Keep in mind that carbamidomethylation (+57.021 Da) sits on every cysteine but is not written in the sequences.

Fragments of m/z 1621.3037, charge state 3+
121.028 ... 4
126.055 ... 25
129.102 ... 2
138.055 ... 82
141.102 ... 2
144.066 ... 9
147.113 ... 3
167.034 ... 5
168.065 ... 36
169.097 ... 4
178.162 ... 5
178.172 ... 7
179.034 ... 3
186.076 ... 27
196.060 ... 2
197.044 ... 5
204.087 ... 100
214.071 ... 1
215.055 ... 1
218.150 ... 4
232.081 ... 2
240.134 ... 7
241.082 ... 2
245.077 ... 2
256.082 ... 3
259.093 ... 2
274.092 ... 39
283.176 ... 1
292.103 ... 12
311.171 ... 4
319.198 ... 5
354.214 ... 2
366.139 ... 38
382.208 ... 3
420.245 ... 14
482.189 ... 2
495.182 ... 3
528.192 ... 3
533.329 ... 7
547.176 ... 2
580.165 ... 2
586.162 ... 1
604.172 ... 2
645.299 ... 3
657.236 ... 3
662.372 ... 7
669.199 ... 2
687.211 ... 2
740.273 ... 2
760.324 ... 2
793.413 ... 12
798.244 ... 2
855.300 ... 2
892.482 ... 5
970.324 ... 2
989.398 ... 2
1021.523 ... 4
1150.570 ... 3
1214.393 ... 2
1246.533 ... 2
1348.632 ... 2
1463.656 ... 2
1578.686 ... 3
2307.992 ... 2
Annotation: -
Proposed sequence: unassigned
Neutral mass: 4860.889 Da

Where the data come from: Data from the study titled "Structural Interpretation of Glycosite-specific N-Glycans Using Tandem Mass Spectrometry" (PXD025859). Sample conditions: organism: Mus musculus; material: brain; treatment: untreated; extract: C18 desalting, MAX then HILIC glycopeptide enrichment. The digestion used trypsin. Note that the data were acquired on Orbitrap Fusion Lumos with HCD fragmentation.